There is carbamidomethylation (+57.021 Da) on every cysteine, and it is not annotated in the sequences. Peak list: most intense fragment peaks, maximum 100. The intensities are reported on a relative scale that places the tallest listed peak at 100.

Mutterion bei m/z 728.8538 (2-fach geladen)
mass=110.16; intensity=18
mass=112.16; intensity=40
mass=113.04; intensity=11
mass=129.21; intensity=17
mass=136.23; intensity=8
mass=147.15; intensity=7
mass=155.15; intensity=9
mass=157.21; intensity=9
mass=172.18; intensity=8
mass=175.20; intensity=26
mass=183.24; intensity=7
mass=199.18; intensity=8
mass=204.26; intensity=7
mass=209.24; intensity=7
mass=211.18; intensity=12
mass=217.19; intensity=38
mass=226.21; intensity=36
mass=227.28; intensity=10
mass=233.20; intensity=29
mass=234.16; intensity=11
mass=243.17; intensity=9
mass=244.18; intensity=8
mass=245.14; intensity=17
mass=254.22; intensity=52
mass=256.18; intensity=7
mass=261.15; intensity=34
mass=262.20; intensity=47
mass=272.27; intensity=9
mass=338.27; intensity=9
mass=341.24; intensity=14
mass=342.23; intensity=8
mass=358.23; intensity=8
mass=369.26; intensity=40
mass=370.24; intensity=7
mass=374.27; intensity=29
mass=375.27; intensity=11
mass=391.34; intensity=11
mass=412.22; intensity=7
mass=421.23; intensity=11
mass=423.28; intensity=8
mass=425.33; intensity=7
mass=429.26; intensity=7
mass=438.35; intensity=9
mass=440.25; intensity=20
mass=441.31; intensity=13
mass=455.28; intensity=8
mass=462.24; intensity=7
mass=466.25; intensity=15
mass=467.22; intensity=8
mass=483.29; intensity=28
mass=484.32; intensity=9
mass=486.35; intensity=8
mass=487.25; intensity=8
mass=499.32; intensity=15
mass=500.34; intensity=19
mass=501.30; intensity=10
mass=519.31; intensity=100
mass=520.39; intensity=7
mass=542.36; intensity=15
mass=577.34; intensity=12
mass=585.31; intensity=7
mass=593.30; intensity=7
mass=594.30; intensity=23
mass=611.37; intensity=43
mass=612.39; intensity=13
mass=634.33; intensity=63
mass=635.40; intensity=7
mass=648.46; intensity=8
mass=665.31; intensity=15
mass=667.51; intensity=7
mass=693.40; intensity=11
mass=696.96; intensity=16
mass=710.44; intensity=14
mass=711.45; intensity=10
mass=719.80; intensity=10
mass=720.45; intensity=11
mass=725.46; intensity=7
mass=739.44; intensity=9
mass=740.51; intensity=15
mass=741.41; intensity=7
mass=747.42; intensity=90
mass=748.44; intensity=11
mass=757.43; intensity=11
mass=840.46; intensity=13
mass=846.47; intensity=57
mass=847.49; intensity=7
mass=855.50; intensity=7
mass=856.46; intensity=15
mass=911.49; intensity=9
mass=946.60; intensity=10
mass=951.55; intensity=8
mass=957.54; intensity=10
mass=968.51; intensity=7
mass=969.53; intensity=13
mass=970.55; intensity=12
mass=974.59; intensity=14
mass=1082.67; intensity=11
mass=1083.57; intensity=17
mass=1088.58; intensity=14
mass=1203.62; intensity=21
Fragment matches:
519.31 → y5
747.42 → y7
634.33 → y6
846.47 → y8
254.22 → b2
262.20 → y2
611.37 → b5
112.16 → a1
369.26 → b3
226.21 → a2
374.27 → y3-NH3 or y7++
483.29 → b4
175.20 → y1
594.30 → b5-NH3
1203.62 → y11
245.14 → y2-NH3
466.25 → b4-NH3
1088.58 → y10
974.59 → y9
341.24 → a3
710.44 → b6
612.39 → b5 M+1
391.34 → y3
693.40 → b6-NH3
748.44 → y7 M+1
719.80 → precursor-H2O++
957.54 → y9-NH3
157.21 → y1-H2O
484.32 → b4 M+1
455.28 → a4
635.40 → y6 M+1
520.39 → y5 M+1
370.24 → b3 M+1
847.49 → y8 M+1
593.30 → b5-H2O
462.24 → y4
Best match: (+26.02)-INDNQVIDGAESR
Probability: 85%
Modified residues: an acetaldehyde adduct on the N-terminus | Calculated monoisotopic mass: 1455.6954 Da | Share of listed intensity explained: 56% | Backbone bonds with an ion: 11 of 12 | Precursor neutral mass: 1455.693 Da | Stretches of unproven order: I1-N2

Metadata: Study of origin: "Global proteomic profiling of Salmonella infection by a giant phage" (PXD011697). Experimental condition: organism: Salmonella enterica serovar Typhimurium; material: cells; medium: M9CA medium with glucose. The proteins underwent trypsin digestion. Run on Orbitrap Fusion Lumos. Fragment tolerance: 0.5 m/z.